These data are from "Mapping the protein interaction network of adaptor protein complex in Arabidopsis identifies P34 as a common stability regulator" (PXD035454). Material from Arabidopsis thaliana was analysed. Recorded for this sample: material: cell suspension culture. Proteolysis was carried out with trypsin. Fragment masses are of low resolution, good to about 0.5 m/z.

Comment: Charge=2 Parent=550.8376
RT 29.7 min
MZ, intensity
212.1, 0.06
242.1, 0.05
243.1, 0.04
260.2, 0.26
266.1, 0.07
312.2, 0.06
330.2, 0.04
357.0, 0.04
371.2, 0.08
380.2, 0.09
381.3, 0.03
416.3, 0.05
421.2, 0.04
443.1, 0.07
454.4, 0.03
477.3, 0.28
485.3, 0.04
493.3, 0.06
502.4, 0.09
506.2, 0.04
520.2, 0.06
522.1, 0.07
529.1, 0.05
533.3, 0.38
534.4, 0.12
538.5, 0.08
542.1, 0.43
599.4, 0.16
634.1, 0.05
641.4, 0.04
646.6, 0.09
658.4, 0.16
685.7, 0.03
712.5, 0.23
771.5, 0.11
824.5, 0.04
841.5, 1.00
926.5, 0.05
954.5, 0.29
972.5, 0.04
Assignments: 502.4 y4 | 242.1 b2 | 599.4 b5 | 712.5 b6 | 926.5 b8 | 371.2 y3-H2O | 841.5 y7-H2O | 542.1 parent-H2O^2
Shortlist:
#1 LKDEIITLR | 75%
#2 ILRSEIEIK | 10%
Precursor neutral mass: 1099.661 Da